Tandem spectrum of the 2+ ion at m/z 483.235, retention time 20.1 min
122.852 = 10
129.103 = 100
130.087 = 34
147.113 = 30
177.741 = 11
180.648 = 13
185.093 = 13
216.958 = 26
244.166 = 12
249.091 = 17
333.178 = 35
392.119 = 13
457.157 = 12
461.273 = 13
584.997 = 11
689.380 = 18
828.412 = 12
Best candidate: M(ox)EDLKGEK
How sure: near certain
Lower-ranked matches: none
Modifications: oxidation on M1
Molecular formula: C39H68N10O16S
Calculated monoisotopic mass: 964.4535 Da
Intensity explained: 65%
Backbone bonds with an ion: 4 of 7
Order not fixed by the main ion series: M1-E2, D3-L4, G6-E7
Fragment annotation:
mz,ion
129.103,y1-H2O+
333.178,y3+
130.087,y1-NH3+
147.113,y1+
689.380,y6+
249.091,a2+
461.273,y4+

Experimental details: Conditions of this sample: material: conidial surface peptides (trypsin shaving); medium: potato dextrose agar. The proteins underwent trypsin digestion. For these measurements the instrument was Q Exactive HF.